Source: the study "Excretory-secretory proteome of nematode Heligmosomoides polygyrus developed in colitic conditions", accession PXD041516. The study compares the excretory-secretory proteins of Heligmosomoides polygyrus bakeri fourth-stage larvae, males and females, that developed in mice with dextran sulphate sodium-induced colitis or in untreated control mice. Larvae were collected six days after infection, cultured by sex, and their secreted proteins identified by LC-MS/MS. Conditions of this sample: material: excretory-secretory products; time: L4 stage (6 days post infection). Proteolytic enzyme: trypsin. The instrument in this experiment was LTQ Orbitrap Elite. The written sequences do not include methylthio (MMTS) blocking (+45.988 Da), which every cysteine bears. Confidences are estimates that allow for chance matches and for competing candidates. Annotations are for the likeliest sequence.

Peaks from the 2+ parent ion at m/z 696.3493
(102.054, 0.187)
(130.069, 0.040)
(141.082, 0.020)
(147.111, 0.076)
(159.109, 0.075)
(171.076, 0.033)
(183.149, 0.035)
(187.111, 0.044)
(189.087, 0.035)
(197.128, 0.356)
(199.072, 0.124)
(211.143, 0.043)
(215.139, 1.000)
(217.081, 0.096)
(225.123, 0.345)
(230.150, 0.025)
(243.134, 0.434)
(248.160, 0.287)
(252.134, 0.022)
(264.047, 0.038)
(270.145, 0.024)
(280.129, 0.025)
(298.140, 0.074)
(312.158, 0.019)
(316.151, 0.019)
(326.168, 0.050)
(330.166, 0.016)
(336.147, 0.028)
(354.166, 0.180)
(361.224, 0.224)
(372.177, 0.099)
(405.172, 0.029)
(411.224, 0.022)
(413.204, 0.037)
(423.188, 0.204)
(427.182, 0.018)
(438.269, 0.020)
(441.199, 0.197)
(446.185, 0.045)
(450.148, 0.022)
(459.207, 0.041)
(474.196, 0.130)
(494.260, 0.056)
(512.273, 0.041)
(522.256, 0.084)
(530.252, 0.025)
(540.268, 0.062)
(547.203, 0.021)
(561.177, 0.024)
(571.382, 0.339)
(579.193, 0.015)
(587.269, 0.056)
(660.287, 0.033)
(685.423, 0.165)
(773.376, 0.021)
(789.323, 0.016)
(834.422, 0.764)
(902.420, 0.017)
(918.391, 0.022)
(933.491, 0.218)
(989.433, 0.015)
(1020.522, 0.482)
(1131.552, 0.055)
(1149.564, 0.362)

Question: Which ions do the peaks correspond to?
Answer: 147.11 = y1 | 248.16 = y2 | 571.38 = y5 | 685.42 = y6 | 834.42 = y7 | 933.49 = y8 | 1020.52 = y9 | 1149.56 = y10 | 243.13 = b2 | 372.18 = b3 | 459.21 = b4 | 230.15 = y2-H2O | 1131.55 = y10-H2O | 225.12 = b2-H2O | 354.17 = b3-H2O | 441.20 = b4-H2O | 540.27 = b5-H2O | 102.05 = a1 | 215.14 = a2 | 183.15 = internal PI-CO | 189.09 = internal ES-CO | 199.07 = internal ES-H2O | 211.14 = internal PI | 217.08 = internal ES | 264.05 = internal CN | 298.14 = internal ESV-H2O | 312.16 = internal LES-H2O | 316.15 = internal ESV | 330.17 = internal LES | 438.27 = internal NPII | 450.15 = internal SVCN

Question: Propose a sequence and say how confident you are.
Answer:
  ELESVCNPIITK	99%

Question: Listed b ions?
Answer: b2, b3 and b4.